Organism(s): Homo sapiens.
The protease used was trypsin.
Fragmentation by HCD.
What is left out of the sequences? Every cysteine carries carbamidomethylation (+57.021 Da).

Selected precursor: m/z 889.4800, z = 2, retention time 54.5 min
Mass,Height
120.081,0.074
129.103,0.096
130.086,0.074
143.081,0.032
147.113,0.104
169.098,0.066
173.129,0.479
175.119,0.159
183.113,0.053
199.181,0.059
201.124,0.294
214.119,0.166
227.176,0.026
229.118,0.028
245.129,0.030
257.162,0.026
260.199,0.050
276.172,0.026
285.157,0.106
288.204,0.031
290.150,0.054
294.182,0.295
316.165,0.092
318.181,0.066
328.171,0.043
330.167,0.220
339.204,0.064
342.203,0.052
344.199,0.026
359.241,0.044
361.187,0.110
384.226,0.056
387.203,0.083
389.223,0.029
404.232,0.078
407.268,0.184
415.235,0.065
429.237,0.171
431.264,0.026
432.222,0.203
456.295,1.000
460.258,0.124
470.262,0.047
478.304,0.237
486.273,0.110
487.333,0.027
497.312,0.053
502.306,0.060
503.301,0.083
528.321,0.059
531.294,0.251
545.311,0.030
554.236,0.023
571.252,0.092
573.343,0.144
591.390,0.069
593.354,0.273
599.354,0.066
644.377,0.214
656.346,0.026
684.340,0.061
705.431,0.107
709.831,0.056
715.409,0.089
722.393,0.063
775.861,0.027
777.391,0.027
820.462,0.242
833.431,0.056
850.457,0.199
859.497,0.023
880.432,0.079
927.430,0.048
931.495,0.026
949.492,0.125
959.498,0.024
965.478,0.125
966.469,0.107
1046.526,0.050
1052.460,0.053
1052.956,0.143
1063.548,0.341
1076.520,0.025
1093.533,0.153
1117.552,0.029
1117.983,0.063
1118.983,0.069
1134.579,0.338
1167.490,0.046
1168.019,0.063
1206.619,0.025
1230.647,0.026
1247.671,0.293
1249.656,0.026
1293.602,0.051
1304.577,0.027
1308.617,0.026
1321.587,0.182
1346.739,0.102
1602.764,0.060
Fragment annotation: 147.113 is y1 +K, 294.182 is y2 +F, 407.268 is y3 +L, 478.304 is y4 +A, 591.390 is y5 +I, 705.431 is y6 +N, 820.462 is y7 +N(deam), 949.492 is y8 +E, 1063.548 is y9 +N, 1134.579 is y10 +A, 1247.671 is y11 +L, 1346.739 is y12 +V, 143.081 is b2 +AA, 214.119 is b3 +A, 285.157 is b4 +A, 432.222 is b5 +F, 531.294 is b6 +V, 644.377 is b7 +L, 715.409 is b8 +A, 129.103 is y1-H2O, 130.086 is y1-NH3, 276.172 is y2-H2O, 931.495 is y8-H2O, 1046.526 is y9-NH3, 1117.552 is y10-NH3, 1230.647 is y11-NH3, 257.162 is a4, 404.232 is a5, 503.301 is a6, 290.150 is internal-AAF, 318.181 is internal-AFV, 361.187 is internal-AAAF, 389.223 is internal-AAFV, 431.264 is internal-AFVL, 120.081 is F immonium
Peptide call: AAAAFVLANEN(deam)NIALFK
Confidence: 95%
PTMs: deamidation on N11
Formula: C82H128N20O24
Explained intensity: 41%
Bond coverage: 15 of 16
Source protein: Ran-binding protein 6 (RANBP6, O60518)
Taxon: Homo sapiens
Measured neutral mass: 1776.945 Da
Stretches of unproven order: none